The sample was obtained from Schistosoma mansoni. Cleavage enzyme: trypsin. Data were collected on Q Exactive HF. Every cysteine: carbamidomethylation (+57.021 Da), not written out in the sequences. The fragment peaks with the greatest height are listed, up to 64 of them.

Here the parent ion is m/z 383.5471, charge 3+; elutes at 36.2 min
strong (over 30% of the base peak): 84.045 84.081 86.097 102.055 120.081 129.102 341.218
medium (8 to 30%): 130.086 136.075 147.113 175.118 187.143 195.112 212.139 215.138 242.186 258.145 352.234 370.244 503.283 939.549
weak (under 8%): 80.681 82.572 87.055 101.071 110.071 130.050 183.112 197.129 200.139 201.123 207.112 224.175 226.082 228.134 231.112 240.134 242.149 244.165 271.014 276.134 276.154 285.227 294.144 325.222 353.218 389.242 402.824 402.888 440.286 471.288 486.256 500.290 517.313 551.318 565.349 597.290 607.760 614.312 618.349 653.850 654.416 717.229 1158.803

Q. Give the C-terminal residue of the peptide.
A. That is lysine (K).

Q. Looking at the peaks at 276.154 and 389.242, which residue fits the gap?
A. Gap 113.088: leucine or isoleucine (L/I), residue mass 113.084.

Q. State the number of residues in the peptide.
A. Peptide length = 9 residues.

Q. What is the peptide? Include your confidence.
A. KLQFENLEK, 99%

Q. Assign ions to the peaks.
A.
* 84.045 = imm. E-18
* 84.081 = imm. K-17
* 86.097 = imm. L/I
* 87.055 = imm. N
* 101.071 = imm. Q
* 102.055 = imm. E
* 120.081 = imm. F
* 129.102 = y1-18
* 130.086 = y1-17
* 147.113 = y1
* 200.139 = int(NL-28)
* 224.175 = b2-18
* 228.134 = int(NL)
* 242.149 = int(LQ)
* 242.186 = b2
* 258.145 = y2-18
* 276.134 = int(QF)
* 276.154 = y2
* 352.234 = b3-18
* 353.218 = b3-17
* 370.244 = b3
* 389.242 = y3
* 486.256 = y4-17
* 500.290 = b4-17
* 503.283 = y4
* 517.313 = b4
* 614.312 = y5-18

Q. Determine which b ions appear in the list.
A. b2, b3 and b4.

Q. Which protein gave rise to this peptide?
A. Anamorsin homolog (Smp_207000, C4PYP8), residues 41 to 49.

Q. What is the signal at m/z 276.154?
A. That's y2 at m/z 276.154, in other words the last 2 residues (EK), charge 1+.